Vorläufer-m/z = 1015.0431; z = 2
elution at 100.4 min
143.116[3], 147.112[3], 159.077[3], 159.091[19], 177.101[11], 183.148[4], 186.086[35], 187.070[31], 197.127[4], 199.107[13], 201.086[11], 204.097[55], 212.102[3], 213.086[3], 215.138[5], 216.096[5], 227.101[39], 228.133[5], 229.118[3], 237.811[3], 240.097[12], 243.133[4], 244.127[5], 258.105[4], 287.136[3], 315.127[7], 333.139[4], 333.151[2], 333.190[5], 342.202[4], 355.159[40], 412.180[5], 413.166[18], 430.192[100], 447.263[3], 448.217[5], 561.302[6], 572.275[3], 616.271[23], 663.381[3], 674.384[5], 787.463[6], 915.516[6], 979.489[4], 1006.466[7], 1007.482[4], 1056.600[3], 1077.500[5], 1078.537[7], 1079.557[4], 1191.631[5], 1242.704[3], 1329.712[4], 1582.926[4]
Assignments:
ion	m/z
y2	204.097
y3	333.139
y4	430.192
y5	616.271
b2	333.190
b3	448.217
b4	561.302
b5	674.384
b6	787.463
y2-H2O	186.086
y2-NH3	187.070
y3-H2O	315.127
y4-H2O	412.180
y4-NH3	413.166
a1	177.101
PE-CO internal	199.107
NT internal	216.096
PE internal	227.101
QV internal	228.133
DL internal	229.118
KD internal	244.127
NTA internal	287.136
DLL internal	342.202
PEQ internal	355.159
imm(W)	159.091
Call: (+57.02)-FKDLLLQVLNTAWPEQG 70%
Measured neutral mass: 2028.072 Da

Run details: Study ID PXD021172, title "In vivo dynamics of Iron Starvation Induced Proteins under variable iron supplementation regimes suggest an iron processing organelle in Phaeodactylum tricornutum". The sample was taken from Phaeodactylum tricornutum. Conditions of this sample: material: cells. Digestion enzyme: trypsin. Mass spectrometer: Q Exactive Plus.